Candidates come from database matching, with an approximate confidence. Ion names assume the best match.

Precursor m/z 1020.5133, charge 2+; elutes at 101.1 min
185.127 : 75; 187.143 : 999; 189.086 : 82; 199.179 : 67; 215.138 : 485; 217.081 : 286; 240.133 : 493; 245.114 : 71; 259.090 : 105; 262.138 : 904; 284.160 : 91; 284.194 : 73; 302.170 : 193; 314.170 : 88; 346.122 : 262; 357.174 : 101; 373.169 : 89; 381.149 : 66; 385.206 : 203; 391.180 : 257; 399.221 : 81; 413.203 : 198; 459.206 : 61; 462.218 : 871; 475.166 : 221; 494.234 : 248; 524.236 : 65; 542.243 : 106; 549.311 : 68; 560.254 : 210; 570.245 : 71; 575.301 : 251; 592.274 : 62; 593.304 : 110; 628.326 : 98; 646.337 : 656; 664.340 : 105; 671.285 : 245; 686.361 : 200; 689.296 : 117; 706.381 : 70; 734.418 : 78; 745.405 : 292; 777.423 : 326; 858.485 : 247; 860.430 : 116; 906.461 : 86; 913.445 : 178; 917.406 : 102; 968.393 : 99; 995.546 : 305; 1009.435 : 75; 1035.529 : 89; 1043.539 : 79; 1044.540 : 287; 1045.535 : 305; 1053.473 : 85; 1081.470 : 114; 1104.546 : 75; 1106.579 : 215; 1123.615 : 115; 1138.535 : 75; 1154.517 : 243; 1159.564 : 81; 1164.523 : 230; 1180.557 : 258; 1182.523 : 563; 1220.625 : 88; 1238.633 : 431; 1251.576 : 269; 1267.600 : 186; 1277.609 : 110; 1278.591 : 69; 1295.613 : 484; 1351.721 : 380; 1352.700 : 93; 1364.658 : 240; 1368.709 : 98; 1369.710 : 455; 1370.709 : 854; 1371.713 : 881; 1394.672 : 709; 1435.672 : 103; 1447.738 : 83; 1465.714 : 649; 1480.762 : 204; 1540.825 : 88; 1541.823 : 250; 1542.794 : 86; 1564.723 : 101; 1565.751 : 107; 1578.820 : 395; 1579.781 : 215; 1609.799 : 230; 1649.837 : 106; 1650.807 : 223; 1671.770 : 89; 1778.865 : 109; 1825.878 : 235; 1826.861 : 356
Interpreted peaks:
| m/z | ion |
|---|---|
| 262.138 | y2 +KD |
| 391.180 | y3 +E |
| 462.218 | y4 +A |
| 575.301 | y5 +I |
| 646.337 | y6 +A |
| 745.405 | y7 +V |
| 858.485 | y8 +L |
| 995.546 | y9 +H |
| 1123.615 | y10 +Q |
| 1238.633 | y11 +D |
| 1351.721 | y12 +I |
| 1480.762 | y13 +E |
| 1609.799 | y14 +E |
| 1825.878 | y16 +SE |
| 913.445 | y16 2+ |
| 215.138 | b2 +TL |
| 302.170 | b3 +S |
| 560.254 | b5 +EE |
| 689.296 | b6 +E |
| 917.406 | b8 +ID |
| 1182.523 | b10 +QH |
| 1295.613 | b11 +L |
| 1394.672 | b12 +V |
| 1465.714 | b13 +A |
| 1649.837 | b15 +IA |
| 1778.865 | b16 +E |
| 245.114 | y2-NH3 |
| 373.169 | y3-H2O |
| 628.326 | y6-H2O |
| 1106.579 | y10-NH3 |
| 1220.625 | y11-H2O |
| 284.160 | b3-H2O |
| 413.203 | b4-H2O |
| 542.243 | b5-H2O |
| 671.285 | b6-H2O |
| 1164.523 | b10-H2O |
| 1278.591 | b11-NH3 |
| 187.143 | a2 |
| 185.127 | int AI |
| 189.086 | int SE-CO |
| 217.081 | int SE |
| 259.090 | int EE |
| 284.194 | int LVA |
| 314.170 | int IAE |
| 346.122 | int SEE |
| 357.174 | int IDQ |
| 381.149 | int DQH |
| 385.206 | int AIAE |
| 459.206 | int LSEE |
| 475.166 | int SEEE |
| 494.234 | int IDQH |
Proposed peptide: TLSEEEIDQHLVAIAEKD [high, 99%]
Modifications: none
Chemical formula: C87H142N22O34
Calculated monoisotopic mass: 2039.0059 Da
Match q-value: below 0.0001
From protein: Proteasome subunit alpha type (MEDL_52986, A0A8S3UDH9)
Residues: 229-246
Taxon: Mytilus edulis
Order not fixed by the main ion series: T1-L2, K17-D18

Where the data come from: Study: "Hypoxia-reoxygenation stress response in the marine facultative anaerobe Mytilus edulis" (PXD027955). The sample was obtained from Mytilus edulis. Recorded for this sample: material: digestive gland mitochondria; extract: phosphoprotein enrichment; treatment: hypoxia-reoxygenation (10 min anoxia, 15 min reoxygenation). Peptides were generated by digestion with trypsin. Spectra were acquired on Q Exactive.